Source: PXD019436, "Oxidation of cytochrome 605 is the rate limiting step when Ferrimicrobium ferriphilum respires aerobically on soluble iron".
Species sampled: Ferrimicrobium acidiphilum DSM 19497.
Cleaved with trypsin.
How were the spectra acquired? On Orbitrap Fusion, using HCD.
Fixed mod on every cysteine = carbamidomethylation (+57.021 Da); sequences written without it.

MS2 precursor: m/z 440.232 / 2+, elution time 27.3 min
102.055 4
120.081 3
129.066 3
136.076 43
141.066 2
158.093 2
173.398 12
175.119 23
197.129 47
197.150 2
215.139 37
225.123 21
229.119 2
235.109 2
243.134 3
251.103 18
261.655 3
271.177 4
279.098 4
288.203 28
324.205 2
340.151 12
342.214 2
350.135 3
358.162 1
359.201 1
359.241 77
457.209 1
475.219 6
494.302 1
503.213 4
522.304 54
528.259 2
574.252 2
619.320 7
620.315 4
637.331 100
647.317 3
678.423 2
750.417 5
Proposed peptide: ELDYALR - high
Calculated mass: 878.4498 Da | Explained intensity: 84% | Bond coverage: 6 of 6 | Organism: Ferrimicrobium acidiphilum | Neutral mass: 878.449 Da | Stretches of unproven order: none
Peak assignments:
ion	m/z
y1	175.119
y2	288.203
y3	359.241
y4	522.304
y4++	261.655
y5	637.331
y6	750.417
b2	243.134
b3	358.162
y1-NH3	158.093
y2-NH3	271.177
y3-NH3	342.214
y5-H2O	619.320
b2-H2O	225.123
b3-H2O	340.151
b4-H2O	503.213
b5-H2O	574.252
a1	102.055
a2	215.139
LD internal	229.119
YA internal	235.109
DY-CO internal	251.103
DY internal	279.098
DYA internal	350.135
immonium Y	136.076